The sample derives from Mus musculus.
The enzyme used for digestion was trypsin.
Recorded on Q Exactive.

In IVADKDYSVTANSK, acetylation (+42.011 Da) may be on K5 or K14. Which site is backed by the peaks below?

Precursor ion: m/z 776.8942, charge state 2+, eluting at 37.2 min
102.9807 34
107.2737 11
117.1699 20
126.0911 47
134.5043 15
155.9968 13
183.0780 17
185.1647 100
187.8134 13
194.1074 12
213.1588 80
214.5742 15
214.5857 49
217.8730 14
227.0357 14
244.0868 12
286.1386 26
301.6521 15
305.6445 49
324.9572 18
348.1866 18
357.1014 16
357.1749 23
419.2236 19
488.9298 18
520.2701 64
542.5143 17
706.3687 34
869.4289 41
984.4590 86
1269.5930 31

Checked against y5 at 520.2701, y8 at 869.4289 and y9 at 984.4590: K5 fits, no fit for K14. It is on K5, making the peptide IVADK[Acetyl]DYSVTANSK.

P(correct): 0.99
Explained peaks: imm K(ac)-17 126.0911; a2 185.1647; b2 213.1588; DK[Acetyl] internal 286.1386; y3 348.1866; ADK[Acetyl] internal 357.1749; y4 419.2236; y5 520.2701; y7 706.3687; y8 869.4289; y9 984.4590; y11 1269.5930